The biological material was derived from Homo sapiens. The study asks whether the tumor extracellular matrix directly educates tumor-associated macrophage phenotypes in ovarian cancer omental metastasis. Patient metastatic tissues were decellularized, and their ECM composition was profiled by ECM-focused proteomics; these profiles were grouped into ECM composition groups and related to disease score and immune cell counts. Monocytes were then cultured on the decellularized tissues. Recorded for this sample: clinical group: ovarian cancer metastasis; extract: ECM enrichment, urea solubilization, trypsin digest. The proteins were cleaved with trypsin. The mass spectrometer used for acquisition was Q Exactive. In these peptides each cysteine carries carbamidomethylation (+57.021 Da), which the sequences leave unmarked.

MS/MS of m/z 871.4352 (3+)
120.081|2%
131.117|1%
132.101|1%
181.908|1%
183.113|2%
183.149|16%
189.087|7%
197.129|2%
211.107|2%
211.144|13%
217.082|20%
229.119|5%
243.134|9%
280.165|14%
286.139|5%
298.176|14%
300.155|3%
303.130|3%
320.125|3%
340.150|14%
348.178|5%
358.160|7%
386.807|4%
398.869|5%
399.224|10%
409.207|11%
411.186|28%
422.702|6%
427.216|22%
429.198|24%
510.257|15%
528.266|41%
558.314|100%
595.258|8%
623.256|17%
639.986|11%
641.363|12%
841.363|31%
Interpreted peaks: imm. F (120.08) | y1 (132.10) | int(IP-CO) (183.15) | int(TS) (189.09) | b2-H2O (211.11) | int(IP) (211.14) | int(SE) (217.08) | b2 (229.12) | y2-H2O (243.13) | int(PIS-H2O) (280.17) | int(PIS) (298.18) | int(VEA) (300.16) | int(SNT) (303.13) | b3-H2O (340.15) | y3 (348.18) | b3 (358.16) | int(VEAV) (399.22) | b4-H2O (411.19) | int(PISE) (427.22) | b4 (429.20) | b5-H2O (510.26) | b5 (528.27) | y5 (558.31)
First choice: EVEAVIPDHCIFASNTSALPISEI (confidence 90%)
Precursor error: -0.1 ppm | Intensity explained: 75% | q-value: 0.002 | Protein: Trifunctional enzyme subunit alpha, mitochondrial (HADHA, P40939) | Precursor neutral mass: 2611.284 Da